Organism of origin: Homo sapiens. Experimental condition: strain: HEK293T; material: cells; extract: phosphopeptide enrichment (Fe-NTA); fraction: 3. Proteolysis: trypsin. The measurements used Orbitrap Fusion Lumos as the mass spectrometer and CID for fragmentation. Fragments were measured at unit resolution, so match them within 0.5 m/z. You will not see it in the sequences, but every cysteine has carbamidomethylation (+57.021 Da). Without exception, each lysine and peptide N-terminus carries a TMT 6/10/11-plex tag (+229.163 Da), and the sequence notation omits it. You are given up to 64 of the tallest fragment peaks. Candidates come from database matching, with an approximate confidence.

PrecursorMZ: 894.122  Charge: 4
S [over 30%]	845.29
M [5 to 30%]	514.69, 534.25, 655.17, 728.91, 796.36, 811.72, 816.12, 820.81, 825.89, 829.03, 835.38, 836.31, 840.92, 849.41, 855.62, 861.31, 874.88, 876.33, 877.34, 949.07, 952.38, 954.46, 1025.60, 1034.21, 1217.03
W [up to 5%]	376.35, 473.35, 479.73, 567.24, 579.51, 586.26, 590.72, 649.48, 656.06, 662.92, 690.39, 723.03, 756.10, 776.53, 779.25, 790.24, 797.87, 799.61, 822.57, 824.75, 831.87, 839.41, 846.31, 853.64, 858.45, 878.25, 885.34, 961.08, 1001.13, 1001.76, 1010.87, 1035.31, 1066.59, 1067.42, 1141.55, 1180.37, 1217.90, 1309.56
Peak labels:
m/z 376.35: y1
m/z 473.35: y2
m/z 839.41: y13++
m/z 952.38: b6
m/z 1309.56: b9
m/z 855.62: b12++
m/z 949.07: b14++
m/z 649.48: y11-H3PO4++
m/z 825.89: y14-H3PO4++
m/z 690.39: b4-H2O
m/z 1034.21: b26-H3PO4+++
m/z 874.88: y14++ or y21+++
Suggested sequence: IHDLEDDLEM[Oxidation]S[Phospho]SDAS[Phospho]DAS[Phospho]GEEGGRVPK
How sure: 50%
Other candidates: IHDLEDDLEM[Oxidation]SS[Phospho]DAS[Phospho]DAS[Phospho]GEEGGRVPK, 45%
Same sequence; the site is what is uncertain.
Protein: General transcription factor IIF subunit 1 (GTF2F1, P35269); Position in protein: 207-233; Taxon: Homo sapiens